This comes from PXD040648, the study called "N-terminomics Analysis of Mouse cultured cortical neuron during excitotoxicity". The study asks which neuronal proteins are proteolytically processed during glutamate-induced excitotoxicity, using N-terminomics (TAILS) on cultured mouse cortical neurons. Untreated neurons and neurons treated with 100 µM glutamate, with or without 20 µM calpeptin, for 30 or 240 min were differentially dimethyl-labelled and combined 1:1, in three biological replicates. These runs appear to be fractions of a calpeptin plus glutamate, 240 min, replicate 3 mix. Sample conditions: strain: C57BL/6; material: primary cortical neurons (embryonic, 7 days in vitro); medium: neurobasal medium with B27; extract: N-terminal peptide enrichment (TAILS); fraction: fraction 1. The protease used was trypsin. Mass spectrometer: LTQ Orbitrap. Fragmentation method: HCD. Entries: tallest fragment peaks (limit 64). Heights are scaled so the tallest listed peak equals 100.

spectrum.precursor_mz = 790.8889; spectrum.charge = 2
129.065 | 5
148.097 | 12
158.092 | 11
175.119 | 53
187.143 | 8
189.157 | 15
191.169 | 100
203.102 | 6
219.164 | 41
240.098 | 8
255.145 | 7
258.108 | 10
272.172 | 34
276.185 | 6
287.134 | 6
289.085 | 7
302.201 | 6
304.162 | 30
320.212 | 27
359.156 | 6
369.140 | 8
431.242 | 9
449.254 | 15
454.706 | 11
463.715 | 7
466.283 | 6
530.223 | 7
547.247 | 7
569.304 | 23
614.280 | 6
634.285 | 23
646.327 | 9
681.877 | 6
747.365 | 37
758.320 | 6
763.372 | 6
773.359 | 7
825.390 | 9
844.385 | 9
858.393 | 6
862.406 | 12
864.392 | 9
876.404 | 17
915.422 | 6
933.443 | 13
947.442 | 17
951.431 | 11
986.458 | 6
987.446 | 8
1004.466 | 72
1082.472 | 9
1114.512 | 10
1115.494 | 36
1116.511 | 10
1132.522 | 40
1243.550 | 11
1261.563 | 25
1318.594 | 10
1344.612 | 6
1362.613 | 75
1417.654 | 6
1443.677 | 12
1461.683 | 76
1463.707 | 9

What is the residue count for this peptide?
Residues: 14.

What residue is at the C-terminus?
Arginine, R.

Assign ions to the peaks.
- 175.119: y(1)
- 304.162: y(2)
- 547.247: y(4)
- 634.285: y(5)
- 747.365: y(6)
- 876.404: y(7)
- 947.442: y(8)
- 1004.466: y(9)
- 1132.522: y(10)
- 1261.563: y(11)
- 1362.613: y(12)
- 1461.683: y(13)
- 219.164: b(2)
- 320.212: b(3)
- 449.254: b(4)
- 158.092: y(1)-17
- 287.134: y(2)-17
- 530.223: y(4)-17
- 858.393: y(7)-18
- 986.458: y(9)-18
- 987.446: y(9)-17
- 1114.512: y(10)-18
- 1115.494: y(10)-17
- 1243.550: y(11)-18
- 1344.612: y(12)-18
- 1443.677: y(13)-18
- 302.201: b(3)-18
- 431.242: b(4)-18
- 191.169: a(2)
- 129.065: internal-GA
- 240.098: internal-EQ-18
- 258.108: internal-EQ
- 359.156: internal-TEQ

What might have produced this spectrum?
- [+32.0564]-SVTEQGAELSNEER 90%

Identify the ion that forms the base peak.
m/z 191.169 is due to a(2), that is, the first 2 residues (SV), charge 1+, minus CO.

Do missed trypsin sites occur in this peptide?
None were missed.

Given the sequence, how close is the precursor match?
A theoretical m/z of 790.8887 puts the error at +0.3 ppm.

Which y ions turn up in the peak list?
y1, y2, y4, y5, y6, y7, y8, y9, y10, y11, y12 and y13.